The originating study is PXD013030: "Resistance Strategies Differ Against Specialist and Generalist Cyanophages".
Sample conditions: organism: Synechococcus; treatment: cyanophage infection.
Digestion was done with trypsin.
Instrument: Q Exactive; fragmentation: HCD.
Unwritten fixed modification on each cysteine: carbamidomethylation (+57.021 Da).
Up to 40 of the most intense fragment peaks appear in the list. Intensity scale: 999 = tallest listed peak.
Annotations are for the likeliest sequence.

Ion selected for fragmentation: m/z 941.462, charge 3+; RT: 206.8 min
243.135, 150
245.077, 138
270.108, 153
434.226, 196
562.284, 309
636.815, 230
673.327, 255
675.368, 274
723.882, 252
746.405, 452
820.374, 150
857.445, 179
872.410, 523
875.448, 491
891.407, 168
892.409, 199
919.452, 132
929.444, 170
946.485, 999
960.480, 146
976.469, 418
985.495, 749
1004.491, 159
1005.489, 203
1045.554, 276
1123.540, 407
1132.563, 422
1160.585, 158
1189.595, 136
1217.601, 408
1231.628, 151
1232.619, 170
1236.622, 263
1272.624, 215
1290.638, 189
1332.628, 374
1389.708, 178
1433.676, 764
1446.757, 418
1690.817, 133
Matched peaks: 434.226 (y_4), 562.284 (y_5), 675.368 (y_6), 746.405 (y_7), 875.448 (y_8), 946.485 (y_9), 1045.554 (y_10), 1160.585 (y_11), 1217.601 (y_12), 1332.628 (y_13), 1433.676 (y_14), 1690.817 (y_17), 919.452 (y_18 2+), 872.410 (b_8), 985.495 (b_9), 1132.563 (b_10), 1189.595 (b_11), 1290.638 (b_12), 1389.708 (b_13), 857.445 (y_8-H2O), 1272.624 (b_12-H2O), 636.815 (b_12-H2O 2+), 245.077 (ED internal)
Best hit: KQTGEDNVLFGTVTN[Deamidated]GDVAEAIQDATK, 99%
Theoretical neutral mass: 2821.3618 Da
Share of listed intensity explained: 67%
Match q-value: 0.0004